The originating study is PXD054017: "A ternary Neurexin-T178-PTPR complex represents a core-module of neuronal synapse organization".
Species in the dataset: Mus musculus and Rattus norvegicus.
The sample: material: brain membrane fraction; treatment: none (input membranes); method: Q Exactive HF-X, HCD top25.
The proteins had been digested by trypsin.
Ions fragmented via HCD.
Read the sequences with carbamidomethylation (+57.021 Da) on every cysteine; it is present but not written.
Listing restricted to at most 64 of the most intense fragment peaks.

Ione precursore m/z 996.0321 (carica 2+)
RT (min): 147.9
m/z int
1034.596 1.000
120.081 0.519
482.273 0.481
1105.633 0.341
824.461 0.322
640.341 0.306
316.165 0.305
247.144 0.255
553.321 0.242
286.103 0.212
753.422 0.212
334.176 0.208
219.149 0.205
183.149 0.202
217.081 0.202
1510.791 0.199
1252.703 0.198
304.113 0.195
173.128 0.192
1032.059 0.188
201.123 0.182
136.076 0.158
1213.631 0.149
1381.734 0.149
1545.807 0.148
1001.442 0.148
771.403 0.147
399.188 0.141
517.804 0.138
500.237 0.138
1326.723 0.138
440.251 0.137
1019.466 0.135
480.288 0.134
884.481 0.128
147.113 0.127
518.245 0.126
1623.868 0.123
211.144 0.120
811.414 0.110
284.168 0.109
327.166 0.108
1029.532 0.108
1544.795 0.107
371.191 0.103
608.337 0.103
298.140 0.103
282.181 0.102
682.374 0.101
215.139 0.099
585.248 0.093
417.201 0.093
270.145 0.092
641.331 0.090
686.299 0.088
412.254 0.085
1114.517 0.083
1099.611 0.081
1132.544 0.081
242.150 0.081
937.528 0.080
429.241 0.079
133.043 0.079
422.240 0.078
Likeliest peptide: VFSISMLDTLLYQSFVK
Estimated confidence: 0.99
Modifications: none; Precursor error: +0.6 ppm; Bond coverage: 10 of 16; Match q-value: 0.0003; Precursor neutral mass: 1990.050 Da; Residues the ladder does not order: V1-F2, S5-M6, D8-L10, S14-V16
Annotation: 120.08 [immonium F], 136.08 [immonium Y], 147.11 [y1], 219.15 [a2], 247.14 [b2], 316.17 [b3-H2O], 334.18 [b3], 429.24 [b4-H2O], 480.29 [y4], 608.34 [y5], 771.40 [y6], 884.48 [y7], 1213.63 [y10], 1326.72 [y11], 1544.80 [y13], 1545.81 [y13 M+1]